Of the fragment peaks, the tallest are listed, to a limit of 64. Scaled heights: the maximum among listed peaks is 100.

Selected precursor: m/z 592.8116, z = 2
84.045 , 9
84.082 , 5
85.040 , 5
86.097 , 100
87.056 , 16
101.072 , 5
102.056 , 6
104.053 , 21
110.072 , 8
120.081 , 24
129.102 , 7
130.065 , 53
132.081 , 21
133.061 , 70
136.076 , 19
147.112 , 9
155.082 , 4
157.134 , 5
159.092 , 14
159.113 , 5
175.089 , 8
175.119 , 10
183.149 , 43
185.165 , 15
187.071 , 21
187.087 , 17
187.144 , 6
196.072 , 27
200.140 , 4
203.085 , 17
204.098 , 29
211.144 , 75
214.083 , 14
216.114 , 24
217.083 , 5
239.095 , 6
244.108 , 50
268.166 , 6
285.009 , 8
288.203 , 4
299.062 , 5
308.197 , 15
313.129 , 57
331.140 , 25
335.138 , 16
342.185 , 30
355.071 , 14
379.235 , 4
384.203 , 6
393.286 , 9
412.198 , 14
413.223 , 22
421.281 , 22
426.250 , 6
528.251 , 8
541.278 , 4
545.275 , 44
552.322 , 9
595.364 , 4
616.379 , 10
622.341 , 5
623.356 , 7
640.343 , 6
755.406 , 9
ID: GWSVPLPIMAN (0.99)
Modifications: none; Chemical formula: C55H85N13O14S; Mass error: +2.3 ppm; Matched intensity: 68%; Bond coverage: 7 of 10; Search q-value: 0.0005; Precursor neutral mass: 1183.609 Da; Peptide ends: one end was not made by the enzyme
Assignments:
84.045 , 9 none
84.082 , 5 none
85.040 , 5 none
86.097 , 100 Imm-L/I
87.056 , 16 Imm-N
101.072 , 5 none
102.056 , 6 none
104.053 , 21 Imm-M
110.072 , 8 none
120.081 , 24 none
129.102 , 7 none
130.065 , 53 none
132.081 , 21 none
133.061 , 70 y1
136.076 , 19 none
147.112 , 9 none
155.082 , 4 none
157.134 , 5 none
159.092 , 14 Imm-W
159.113 , 5 none
175.089 , 8 MA-28 internal
175.119 , 10 none
183.149 , 43 PL-28 internal
185.165 , 15 none
187.071 , 21 y2-17
187.087 , 17 none
187.144 , 6 none
196.072 , 27 none
200.140 , 4 none
203.085 , 17 MA internal
204.098 , 29 y2
211.144 , 75 PL internal
214.083 , 14 none
216.114 , 24 a2
217.083 , 5 none
239.095 , 6 none
244.108 , 50 b2
268.166 , 6 none
285.009 , 8 none
288.203 , 4 none
299.062 , 5 none
308.197 , 15 PLP internal
313.129 , 57 b3-18
331.140 , 25 b3
335.138 , 16 y3
342.185 , 30 PIM internal
355.071 , 14 none
379.235 , 4 none
384.203 , 6 none
393.286 , 9 none
412.198 , 14 b4-18
413.223 , 22 PIMA internal
421.281 , 22 PLPI internal
426.250 , 6 none
528.251 , 8 y5-17
541.278 , 4 none
545.275 , 44 y5
552.322 , 9 PLPIM internal
595.364 , 4 none
616.379 , 10 none
622.341 , 5 b6-18
623.356 , 7 PLPIMA internal
640.343 , 6 b6
755.406 , 9 y7

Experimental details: The enzyme used for digestion was trypsin. Fragmentation was carried out by HCD.